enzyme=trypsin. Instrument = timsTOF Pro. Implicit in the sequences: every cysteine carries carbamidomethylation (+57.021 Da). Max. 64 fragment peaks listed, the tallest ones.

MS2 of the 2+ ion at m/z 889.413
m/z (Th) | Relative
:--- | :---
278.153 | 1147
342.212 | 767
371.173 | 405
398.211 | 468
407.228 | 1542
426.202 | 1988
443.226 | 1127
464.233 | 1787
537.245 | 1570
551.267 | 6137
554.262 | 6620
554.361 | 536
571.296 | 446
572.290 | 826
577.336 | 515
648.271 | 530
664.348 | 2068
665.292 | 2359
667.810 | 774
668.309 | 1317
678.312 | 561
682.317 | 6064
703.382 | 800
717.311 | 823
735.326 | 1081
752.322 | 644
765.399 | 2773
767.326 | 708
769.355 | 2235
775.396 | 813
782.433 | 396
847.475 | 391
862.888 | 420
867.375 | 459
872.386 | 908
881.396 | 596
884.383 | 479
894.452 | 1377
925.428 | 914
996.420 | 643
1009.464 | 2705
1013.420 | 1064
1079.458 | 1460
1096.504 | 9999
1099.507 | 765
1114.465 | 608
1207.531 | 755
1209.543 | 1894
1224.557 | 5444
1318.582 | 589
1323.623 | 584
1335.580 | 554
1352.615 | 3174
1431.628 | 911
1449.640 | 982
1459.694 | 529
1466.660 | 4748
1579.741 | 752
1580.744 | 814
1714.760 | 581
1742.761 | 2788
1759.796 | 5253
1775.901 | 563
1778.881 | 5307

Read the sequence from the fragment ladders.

Since the precursor at m/z 889.413 has charge 2+, its neutral mass is 1776.811 Da.

y ions, from the C-terminus, starting at water plus a proton (19.018):
y2 278.153: +259.135 = a gap consistent with K + M
y3 464.233: +186.080 = W
y4 551.267: +87.034 = S
y5 664.348: +113.081 = L/I
y6 765.399: +101.051 = T
y7 894.452: +129.053 = E
y8 1009.464: +115.012 = D
y9 1096.504: +87.040 = S
y10 1224.557: +128.053 = Q
y11 1352.615: +128.058 = Q
y12 1466.660: +114.045 = N
y13 1579.741: +113.081 = L/I
The whole peptide (MH+) lies 198.08 above the last y ion, matching a gap that this step does not resolve

Reading from the N-terminal end, the b series starts at a proton (1.007):
b ion 426.202: +425.195 = a gap that this step does not resolve
b ion 554.262: +128.060 = Q
b ion 682.317: +128.055 = Q
b ion 769.355: +87.038 = S
b ion 884.383: +115.028 = D
b ion 1013.420: +129.037 = E
b ion 1114.465: +101.045 = T

The steps fix [gap 198.08]LNQQSDETLSW[gap 259.135], where a mass stands for residues that they leave open. L = Leu or Ile.

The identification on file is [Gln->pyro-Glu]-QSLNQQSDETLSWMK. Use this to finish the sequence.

198.08 = [Gln->pyro-Glu]-QS (calculated 198.064)
259.135 = MK (calculated 259.135)
Total: 1776.799 Da calculated, 1776.811 Da from the precursor.

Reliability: very strong, 99%
Assigned peaks:
ion	m/z
y2	278.153
b4	426.202
internal SLNQ	443.226
y3	464.233
y4	551.267
b5	554.262
y5	664.348
b6-NH3	665.292
y11-H2O++	667.810
y11-NH3++	668.309
b6	682.317
b7-NH3	752.322
y6	765.399
b7	769.355
b8	884.383
y7	894.452
y8	1009.464
b9	1013.420
y9-NH3	1079.458
y9	1096.504
b10	1114.465
y10-NH3	1207.531
b11-H2O	1209.543
y10	1224.557
y11-NH3	1335.580
y11	1352.615
y12-NH3	1449.640
y12	1466.660
y13	1579.741
y13 M+1	1580.744
Probably co-isolated: LDILVNNAGCMGLPYK, 2+, precursor 889.46. Ions: y3 407.228, y5 577.336, y8 925.428, y12 1323.623